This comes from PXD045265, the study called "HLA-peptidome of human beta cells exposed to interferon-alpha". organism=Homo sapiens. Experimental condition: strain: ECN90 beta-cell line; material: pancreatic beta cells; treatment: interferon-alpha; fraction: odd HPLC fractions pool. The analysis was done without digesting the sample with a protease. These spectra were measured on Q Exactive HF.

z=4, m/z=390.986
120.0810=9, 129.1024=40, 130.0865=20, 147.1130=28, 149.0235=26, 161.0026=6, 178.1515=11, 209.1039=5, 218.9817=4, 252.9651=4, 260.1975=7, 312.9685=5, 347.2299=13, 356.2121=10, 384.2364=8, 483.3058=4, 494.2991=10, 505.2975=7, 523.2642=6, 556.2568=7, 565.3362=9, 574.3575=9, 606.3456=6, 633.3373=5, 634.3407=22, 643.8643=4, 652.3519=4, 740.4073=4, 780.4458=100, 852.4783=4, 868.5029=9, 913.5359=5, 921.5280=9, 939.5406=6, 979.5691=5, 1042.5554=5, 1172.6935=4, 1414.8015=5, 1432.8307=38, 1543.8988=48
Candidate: KTRPKQEKAFSLK
ID confidence: almost certain, 99%
Molecular formula: C70H121N21O19 | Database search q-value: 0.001 | From protein: Protein LYRIC (MTDH, Q86UE4) | Species: Homo sapiens | Observed mass: 1559.915 Da | Order taken from the database: T2-P4, K5-E7
Assignments: {"120.0810": "immonium F", "129.1024": "y1-H2O+", "130.0865": "y1-NH3+", "147.1130": "y1+", "260.1975": "y2+", "347.2299": "y3+", "483.3058": "b4+", "494.2991": "y4+", "565.3362": "y5+", "868.5029": "b7+", "979.5691": "b8-NH3+", "1432.8307": "y12+"}